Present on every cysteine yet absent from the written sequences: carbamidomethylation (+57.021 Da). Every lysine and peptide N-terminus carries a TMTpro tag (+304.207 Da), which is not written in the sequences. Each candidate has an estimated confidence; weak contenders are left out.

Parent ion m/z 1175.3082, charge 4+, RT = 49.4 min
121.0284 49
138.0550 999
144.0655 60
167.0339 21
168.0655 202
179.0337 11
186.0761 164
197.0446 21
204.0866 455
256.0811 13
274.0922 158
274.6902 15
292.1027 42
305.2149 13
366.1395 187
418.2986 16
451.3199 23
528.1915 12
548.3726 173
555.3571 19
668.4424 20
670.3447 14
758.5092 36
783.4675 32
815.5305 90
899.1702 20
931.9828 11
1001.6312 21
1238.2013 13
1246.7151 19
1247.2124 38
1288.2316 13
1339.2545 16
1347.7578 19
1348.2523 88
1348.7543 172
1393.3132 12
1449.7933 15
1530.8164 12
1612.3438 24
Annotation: -
Sequence: none found

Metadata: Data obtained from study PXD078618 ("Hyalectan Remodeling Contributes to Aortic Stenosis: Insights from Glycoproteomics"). Biological source: Homo sapiens. Recorded for this sample: material: aortic valve leaflet; extract: guanidine HCl extract, glycopeptide enriched (HILIC-Z); multiplexed groups: control valve, noncalcified and calcified regions of diseased valve, pooled reference. The peptides come from proteins digested with trypsin. These are HCD spectra acquired on Orbitrap Ascend.